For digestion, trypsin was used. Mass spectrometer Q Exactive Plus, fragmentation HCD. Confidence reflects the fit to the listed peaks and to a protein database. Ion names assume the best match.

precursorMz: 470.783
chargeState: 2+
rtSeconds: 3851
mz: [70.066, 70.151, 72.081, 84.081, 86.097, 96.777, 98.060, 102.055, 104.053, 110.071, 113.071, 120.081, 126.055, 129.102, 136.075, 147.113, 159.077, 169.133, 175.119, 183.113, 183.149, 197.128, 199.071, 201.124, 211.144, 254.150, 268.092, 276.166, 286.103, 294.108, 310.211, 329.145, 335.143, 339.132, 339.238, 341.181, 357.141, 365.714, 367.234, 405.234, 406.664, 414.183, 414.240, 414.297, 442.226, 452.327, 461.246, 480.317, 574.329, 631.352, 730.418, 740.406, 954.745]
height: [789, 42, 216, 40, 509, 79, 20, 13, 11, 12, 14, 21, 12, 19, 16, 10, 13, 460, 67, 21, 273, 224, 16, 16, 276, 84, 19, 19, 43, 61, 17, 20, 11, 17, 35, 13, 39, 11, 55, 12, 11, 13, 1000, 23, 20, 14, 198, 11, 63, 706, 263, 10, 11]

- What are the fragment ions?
  175.119 y1; 276.166 y2; 461.246 y4; 574.329 y5; 631.352 y6; 730.418 y7; 365.714 y7++; 414.240 y8++; 211.144 b2; 310.211 b3; 367.234 b4; 480.317 b5; 405.234 y8-H2O++; 183.149 a2; 339.238 a4; 169.133 internal PV-CO; 197.128 internal PV; 254.150 internal PVG; 70.066 immonium P; 72.081 immonium V; 86.097 immonium L/I

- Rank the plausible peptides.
  LPVGINATR
Confidence in the match: confident

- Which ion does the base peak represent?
  The ion y8++ gives the peak at m/z 414.240; it corresponds to the last 8 residues (PVGINATR), charge 2+.

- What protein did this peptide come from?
  Protein TraG (traG, P33790, Escherichia coli), residues 515 to 523.